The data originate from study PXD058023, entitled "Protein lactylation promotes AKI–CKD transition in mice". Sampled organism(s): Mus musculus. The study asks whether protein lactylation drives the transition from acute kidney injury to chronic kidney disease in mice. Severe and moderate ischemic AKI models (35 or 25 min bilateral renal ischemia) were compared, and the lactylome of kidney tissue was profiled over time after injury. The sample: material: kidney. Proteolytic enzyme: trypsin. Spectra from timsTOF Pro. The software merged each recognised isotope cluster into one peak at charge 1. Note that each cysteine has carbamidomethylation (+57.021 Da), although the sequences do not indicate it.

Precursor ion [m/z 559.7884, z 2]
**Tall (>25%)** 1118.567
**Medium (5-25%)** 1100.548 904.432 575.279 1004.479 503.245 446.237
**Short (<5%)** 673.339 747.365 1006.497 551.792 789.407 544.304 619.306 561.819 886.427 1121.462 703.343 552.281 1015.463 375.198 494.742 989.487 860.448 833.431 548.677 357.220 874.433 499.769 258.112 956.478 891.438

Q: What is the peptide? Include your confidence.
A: ITDK[hydroxyisobutyryl]EAAER
Match probability: 90%
Other possibilities: none in contention

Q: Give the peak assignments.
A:
| m/z | ion |
|---|---|
| 375.198 | y3+ |
| 446.237 | y4+ |
| 503.245 | y8++ |
| 544.304 | b4+ |
| 575.279 | y5+ |
| 673.339 | b5+ |
| 789.407 | y6+ |
| 886.427 | y7-H2O+ |
| 904.432 | y7+ |
| 1118.567 | parent+ |

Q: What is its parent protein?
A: Regulation of nuclear pre-mRNA domain-containing protein 1B (Rprd1b, Q9CSU0), residues 217 to 225.

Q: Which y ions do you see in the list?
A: y3, y4, y5, y6, y7 and y8.